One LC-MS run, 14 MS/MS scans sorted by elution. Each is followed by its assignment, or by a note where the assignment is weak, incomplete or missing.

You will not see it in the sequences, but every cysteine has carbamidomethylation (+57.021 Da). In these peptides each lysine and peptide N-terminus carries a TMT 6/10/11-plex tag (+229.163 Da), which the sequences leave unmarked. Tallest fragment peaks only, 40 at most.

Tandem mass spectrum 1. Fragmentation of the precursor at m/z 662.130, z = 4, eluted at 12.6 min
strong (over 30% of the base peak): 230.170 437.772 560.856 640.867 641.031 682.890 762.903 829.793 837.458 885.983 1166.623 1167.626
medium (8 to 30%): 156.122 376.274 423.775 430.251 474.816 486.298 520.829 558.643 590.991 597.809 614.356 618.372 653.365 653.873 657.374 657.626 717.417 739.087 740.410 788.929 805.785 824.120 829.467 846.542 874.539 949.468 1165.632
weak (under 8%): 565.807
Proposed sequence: AESKPPPDEDATGASKK at M+1 [very high]
Molecular formula: C104[13C]16H198N24[15N]4O37
Share of listed intensity explained: 61%
Precursor neutral mass: 2644.491 Da (M+1 peak)
Fragment ions: tag ion (230.170), y1+ (376.274), b2+ (430.251), b4++ (437.772), y5++ (474.816), b5++ (486.298), y12+++ (558.643), y7++ (560.856), y13+++ (590.991), y8++ (618.372), b8++ (640.867), parent-H2O++++ (657.374), parent-NH3++++ (657.626), y9++ (682.890), y15+++ (739.087), y10++ (740.410), b10++ (762.903), y11++ (788.929), y12++ (837.458), a4+ (846.542), b4+ (874.539), y13++ (885.983)

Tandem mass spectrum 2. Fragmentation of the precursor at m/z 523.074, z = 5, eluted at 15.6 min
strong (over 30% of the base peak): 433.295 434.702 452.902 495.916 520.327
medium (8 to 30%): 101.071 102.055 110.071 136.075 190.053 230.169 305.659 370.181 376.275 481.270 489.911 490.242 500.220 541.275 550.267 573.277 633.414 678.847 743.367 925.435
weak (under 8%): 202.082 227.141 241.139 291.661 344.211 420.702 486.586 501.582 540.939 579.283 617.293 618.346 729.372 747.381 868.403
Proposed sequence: NHEEEMKEYSNQLSGK at M+1 [high]
Molecular formula: C103[13C]12H183N26[15N]3O37S
Share of listed intensity explained: 85%
Precursor neutral mass: 2610.334 Da (M+1 peak)
Fragment ions: imm(Q) (101.071), imm(E) (102.055), imm(H) (110.071), imm(Y) (136.075), SN internal (202.082), tag ion (230.169), b2++ (241.139), b3++ (305.659), b1+ (344.211), b4++ (370.181), y1+ (376.275), y2+ (433.295), b5++ (434.702), b7+++ (452.902), b2+ (481.270), b8+++ (495.916), b6++ (500.220), y3+ (520.327), b9+++ (550.267), b10+++ (579.283), b11+++ (617.293), EMK internal (618.346), y4+ (633.414), b7++ (678.847), b8++ (743.367), b5+ (868.403), b11++ (925.435)

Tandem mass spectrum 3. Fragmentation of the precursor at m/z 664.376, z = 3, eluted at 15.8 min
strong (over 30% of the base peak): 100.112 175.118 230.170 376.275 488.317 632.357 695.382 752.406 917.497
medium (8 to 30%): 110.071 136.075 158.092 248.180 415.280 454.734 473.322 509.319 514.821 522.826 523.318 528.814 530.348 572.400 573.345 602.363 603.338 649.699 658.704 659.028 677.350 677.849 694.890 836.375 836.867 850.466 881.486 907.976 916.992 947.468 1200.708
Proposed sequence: LKESQTQDN(deam)ITVR [high]
Molecular formula: C79[13C]8H149N21[15N]2O29
Share of listed intensity explained: 44%
Precursor neutral mass: 1990.106 Da
Fragment ions: y1-NH3+ (158.092), y1+ (175.118), tag ion (230.170), b3++ (415.280), y4+ (488.317), b5++ (522.826), b6++ (573.345), y5+ (603.338), parent-NH3+++ (658.704), b8++ (694.890), b9++ (752.406), b11-H2O++ (850.466), y8+ (947.468)

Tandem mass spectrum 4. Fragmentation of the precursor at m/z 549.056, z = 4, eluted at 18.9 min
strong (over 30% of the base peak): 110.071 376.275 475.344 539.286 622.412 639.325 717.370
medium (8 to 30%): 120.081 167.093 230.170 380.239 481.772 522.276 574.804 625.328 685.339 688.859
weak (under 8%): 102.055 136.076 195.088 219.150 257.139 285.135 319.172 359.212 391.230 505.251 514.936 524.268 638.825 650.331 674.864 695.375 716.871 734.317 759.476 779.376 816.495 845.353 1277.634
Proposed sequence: EKMDDAEVGHFVK at M+1 [very high]
Molecular formula: C89[13C]12H161N20[15N]3O28S
Share of listed intensity explained: 84%
Precursor neutral mass: 2192.195 Da (M+1 peak)
Fragment ions: imm(E) (102.055), imm(H) (110.071), imm(F) (120.081), GH-CO internal (167.093), GH internal (195.088), tag ion (230.170), HF-CO internal (257.139), HF internal (285.135), b1+ (359.212), y1+ (376.275), y4++ (380.239), y2+ (475.344), b4++ (481.772), b10+++ (524.268), b5++ (539.286), b6++ (574.804), y3+ (622.412), b7++ (639.325), b8++ (688.859), b9++ (717.370), y4+ (759.476), y5+ (816.495), b7+ (1277.634)

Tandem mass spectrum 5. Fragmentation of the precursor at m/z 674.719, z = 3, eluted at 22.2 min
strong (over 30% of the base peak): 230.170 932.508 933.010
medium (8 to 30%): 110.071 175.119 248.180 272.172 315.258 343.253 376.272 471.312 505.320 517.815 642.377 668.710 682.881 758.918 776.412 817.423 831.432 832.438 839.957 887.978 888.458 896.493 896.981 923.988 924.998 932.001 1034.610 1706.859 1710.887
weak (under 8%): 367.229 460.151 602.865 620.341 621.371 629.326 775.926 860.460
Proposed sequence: IQWCAVGKDEK at M+1 [very high]
Molecular formula: C82[13C]12H152N19[15N]3O24S
Share of listed intensity explained: 52%
Precursor neutral mass: 2021.135 Da (M+1 peak)
Fragment ions: tag ion (230.170), a1+ (315.258), b1+ (343.253), y1+ (376.272), b2+ (471.312), y2+ (505.320), y5++ (517.815), y7++ (602.865), y3+ (620.341), parent-NH3+++ (668.710), y8++ (682.881), b9++ (758.918), y9++ (775.926), b4+ (817.423), y10-NH3++ (831.432), y10++ (839.957), a5+ (860.460), b5+ (888.458), y5+ (1034.610)

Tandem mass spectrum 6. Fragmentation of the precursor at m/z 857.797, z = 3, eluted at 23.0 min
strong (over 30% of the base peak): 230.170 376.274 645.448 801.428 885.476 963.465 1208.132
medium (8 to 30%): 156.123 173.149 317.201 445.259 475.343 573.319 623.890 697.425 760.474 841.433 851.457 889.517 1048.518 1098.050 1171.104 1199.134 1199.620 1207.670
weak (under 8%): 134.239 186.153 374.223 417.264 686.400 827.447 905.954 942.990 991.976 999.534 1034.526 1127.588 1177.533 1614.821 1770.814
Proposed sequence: SGAQLDSCEFKEDGLVK at M+1 [very high]
Molecular formula: C103[13C]12H187N24[15N]3O36S
Share of listed intensity explained: 69%
Precursor neutral mass: 2570.369 Da (M+1 peak)
Fragment ions: tag ion (230.170), b1+ (317.201), b2+ (374.223), y1+ (376.274), a3+ (417.264), b3+ (445.259), y2+ (475.343), b4+ (573.319), y7++ (623.890), y4+ (645.448), b5+ (686.400), y8++ (697.425), y5+ (760.474), b6+ (801.428), b11++ (841.433), parent-H2O+++ (851.457), y11++ (885.476), y6+ (889.517), b12++ (905.954), y12++ (942.990), b13++ (963.465), b14++ (991.976), y13++ (999.534), b15++ (1048.518), b16++ (1098.050), y16++ (1127.588), b9+ (1177.533)

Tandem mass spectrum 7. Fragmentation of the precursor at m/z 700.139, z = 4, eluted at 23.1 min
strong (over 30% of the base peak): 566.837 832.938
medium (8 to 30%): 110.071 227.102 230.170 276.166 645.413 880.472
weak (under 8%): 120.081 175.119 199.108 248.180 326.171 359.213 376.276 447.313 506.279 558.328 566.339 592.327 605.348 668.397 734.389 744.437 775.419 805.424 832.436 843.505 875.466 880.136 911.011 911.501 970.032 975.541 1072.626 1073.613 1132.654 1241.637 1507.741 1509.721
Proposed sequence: EFVEACLNKDPSFRPTAK at M+1 [very high]
Molecular formula: C117[13C]12H205N28[15N]3O35S
Share of listed intensity explained: 67%
Precursor neutral mass: 2796.527 Da (M+1 peak)
Fragment ions: imm(F) (120.081), PT internal (199.108), tag ion (230.170), b1+ (359.213), y1+ (376.276), y2+ (447.313), b2+ (506.279), y8-NH3++ (558.328), y8++ (566.837), b3+ (605.348), y4+ (645.413), b4+ (734.389), b9++ (775.419), b5+ (805.424), b10++ (832.938), y8+ (1132.654)

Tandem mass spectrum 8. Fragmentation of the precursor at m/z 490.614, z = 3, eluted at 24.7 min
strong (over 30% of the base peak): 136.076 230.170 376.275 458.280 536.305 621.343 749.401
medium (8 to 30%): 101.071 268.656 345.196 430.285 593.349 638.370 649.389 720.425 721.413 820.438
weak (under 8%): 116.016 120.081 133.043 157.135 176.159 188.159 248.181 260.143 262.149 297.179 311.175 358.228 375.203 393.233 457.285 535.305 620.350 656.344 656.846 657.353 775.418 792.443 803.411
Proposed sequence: DLYQALCK at M+1 [very high]
Molecular formula: C60[13C]8H111N13[15N]2O18S
Share of listed intensity explained: 86%
Precursor neutral mass: 1468.820 Da (M+1 peak)
Fragment ions: imm(Q) (101.071), imm(C(cam)) (133.043), imm(Y) (136.076), tag ion (230.170), y2-NH3++ (260.143), y2++ (268.656), b1+ (345.196), y1+ (376.275), a2+ (430.285), b2+ (458.280), y2+ (536.305), a3+ (593.349), b3+ (621.343), y3+ (649.389), y4+ (720.425), b4+ (749.401), a5+ (792.443), b5-NH3+ (803.411), b5+ (820.438)

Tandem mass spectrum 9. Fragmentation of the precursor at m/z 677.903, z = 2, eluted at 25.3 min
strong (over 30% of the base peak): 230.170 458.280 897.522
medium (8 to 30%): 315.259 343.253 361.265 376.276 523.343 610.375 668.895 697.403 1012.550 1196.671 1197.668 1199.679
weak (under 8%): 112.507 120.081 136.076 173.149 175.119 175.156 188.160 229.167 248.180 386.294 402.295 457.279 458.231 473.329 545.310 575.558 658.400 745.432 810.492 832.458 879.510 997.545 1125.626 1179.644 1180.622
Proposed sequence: IN(deam)SLSSFK [very high]
Molecular formula: C56[13C]8H105N11[15N]2O18
Share of listed intensity explained: 76%
Precursor neutral mass: 1353.791 Da
Fragment ions: imm(F) (120.081), tag ion (230.170), a1+ (315.259), b1+ (343.253), y1+ (376.276), b2+ (458.280), y2+ (523.343), b3+ (545.310), y3+ (610.375), b4+ (658.400), parent-H2O++ (668.895), y4+ (697.403), b5+ (745.432), y5+ (810.492), b6+ (832.458), y6-H2O+ (879.510), y6+ (897.522), y7+ (1012.550)

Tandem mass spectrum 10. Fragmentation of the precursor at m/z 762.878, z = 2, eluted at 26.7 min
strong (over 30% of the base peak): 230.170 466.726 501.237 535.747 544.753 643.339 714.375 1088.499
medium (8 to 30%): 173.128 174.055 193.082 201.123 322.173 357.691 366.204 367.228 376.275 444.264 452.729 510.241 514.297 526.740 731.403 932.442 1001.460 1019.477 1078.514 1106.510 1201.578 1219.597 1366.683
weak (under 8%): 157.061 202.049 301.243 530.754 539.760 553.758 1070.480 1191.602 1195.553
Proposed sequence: HFEAW(diox)SSLLSS [high]
Molecular formula: C66[13C]4H102N15[15N]O22
Share of listed intensity explained: 65%
Precursor neutral mass: 1523.741 Da
Fragment ions: SL-CO internal (173.128), y2+ (193.082), SL internal (201.123), tag ion (230.170), b1+ (367.228), b5++ (466.726), b6-H2O++ (501.237), b6++ (510.241), b2+ (514.297), b7-H2O++ (544.753), b7++ (553.758), b3+ (643.339), b4+ (714.375), b5+ (932.442), b6-H2O+ (1001.460), b6+ (1019.477), a7+ (1078.514), b7-H2O+ (1088.499), b7+ (1106.510), a8+ (1191.602), b8-H2O+ (1201.578), b8+ (1219.597)

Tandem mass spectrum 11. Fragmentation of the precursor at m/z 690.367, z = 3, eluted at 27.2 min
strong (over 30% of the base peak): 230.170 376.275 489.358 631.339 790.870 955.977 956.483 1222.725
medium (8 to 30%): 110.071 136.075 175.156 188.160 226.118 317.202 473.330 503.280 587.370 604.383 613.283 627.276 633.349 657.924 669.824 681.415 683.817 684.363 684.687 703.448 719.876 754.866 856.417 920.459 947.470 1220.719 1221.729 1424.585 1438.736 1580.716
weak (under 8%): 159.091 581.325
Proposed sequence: unassigned
Precursor neutral mass: 2068.079 Da

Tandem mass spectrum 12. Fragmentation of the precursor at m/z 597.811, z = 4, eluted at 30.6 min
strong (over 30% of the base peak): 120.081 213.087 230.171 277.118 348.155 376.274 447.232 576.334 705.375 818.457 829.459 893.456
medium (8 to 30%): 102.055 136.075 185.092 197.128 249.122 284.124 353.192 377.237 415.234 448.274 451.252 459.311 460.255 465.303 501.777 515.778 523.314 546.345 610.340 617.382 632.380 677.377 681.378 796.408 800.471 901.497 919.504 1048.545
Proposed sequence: FAQELTEFEAVPDASM(ox)K at M+1 [very high]
Molecular formula: C101[13C]8H169N21[15N]2O34S
Share of listed intensity explained: 88%
Precursor neutral mass: 2387.215 Da (M+1 peak)
Fragment ions: imm(E) (102.055), imm(F) (120.081), PD-CO internal (185.092), VP internal (197.128), PD internal (213.087), tag ion (230.171), EF-CO internal (249.122), EF internal (277.118), PDA internal (284.124), FEA internal (348.155), y1+ (376.274), b1+ (377.237), y6-CH4SO++ (415.234), y6++ (447.232), b2+ (448.274), y2-CH4SO+ (459.311), y2+ (523.314), y3-CH4SO+ (546.345), b3+ (576.334), y3+ (610.340), y4-CH4SO+ (617.382), a4+ (677.377), y4+ (681.378), b4+ (705.375), y5+ (796.408), b5+ (818.457), y6-CH4SO+ (829.459), y6+ (893.456), b6-H2O+ (901.497), b6+ (919.504), b7+ (1048.545)

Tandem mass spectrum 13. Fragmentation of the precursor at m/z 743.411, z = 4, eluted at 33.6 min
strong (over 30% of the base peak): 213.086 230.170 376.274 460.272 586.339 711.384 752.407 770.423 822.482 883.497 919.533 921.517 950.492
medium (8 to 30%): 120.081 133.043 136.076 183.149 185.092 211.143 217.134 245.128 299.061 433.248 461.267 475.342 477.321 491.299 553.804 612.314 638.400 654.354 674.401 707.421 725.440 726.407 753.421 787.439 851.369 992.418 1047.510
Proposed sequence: VAADPSIVNLGQGLPDICPPSYVK at M+2 [high]
Molecular formula: C128[13C]8H220N30[15N]2O39S
Share of listed intensity explained: 61%
Precursor neutral mass: 2969.615 Da (M+2 peak)
Fragment ions: imm(C(cam)) (133.043), imm(Y) (136.076), LP-CO internal (183.149), PS internal (185.092), LP internal (211.143), DP internal (213.086), tag ion (230.170), y1+ (376.274), y6++ (460.272), y2+ (475.342), b4+ (586.339), y3+ (638.400), y9++ (654.354), y4-H2O+ (707.421), y4+ (725.440), b6-H2O+ (752.407), b6+ (770.423), y5+ (822.482), b7+ (883.497), y6+ (919.533)

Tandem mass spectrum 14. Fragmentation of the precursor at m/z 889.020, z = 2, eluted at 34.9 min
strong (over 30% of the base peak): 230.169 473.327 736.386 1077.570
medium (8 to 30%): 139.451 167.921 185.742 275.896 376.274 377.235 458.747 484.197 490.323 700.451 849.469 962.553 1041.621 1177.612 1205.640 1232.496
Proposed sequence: FLMDLIN(deam)QVPK [high]
Molecular formula: C77[13C]8H139N15[15N]2O21S
Share of listed intensity explained: 80%
Precursor neutral mass: 1776.025 Da
Fragment ions: tag ion (230.169), y1+ (376.274), b1+ (377.235), y2+ (473.327), b2+ (490.323), y4+ (700.451), b4+ (736.386), b5+ (849.469), b6+ (962.553), b7+ (1077.570), b8+ (1205.640)

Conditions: The sample analysed here came from Gallus gallus. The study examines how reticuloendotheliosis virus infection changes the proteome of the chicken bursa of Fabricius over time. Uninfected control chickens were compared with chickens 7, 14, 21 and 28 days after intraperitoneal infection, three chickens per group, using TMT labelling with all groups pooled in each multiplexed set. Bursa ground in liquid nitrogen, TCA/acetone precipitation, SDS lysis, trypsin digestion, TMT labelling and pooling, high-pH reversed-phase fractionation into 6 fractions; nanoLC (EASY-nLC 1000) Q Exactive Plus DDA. Sample details: strain: specific-pathogen-free chicken; material: bursa of Fabricius; fraction: 8. Proteolysis: trypsin. Instrument: Q Exactive Plus, HCD.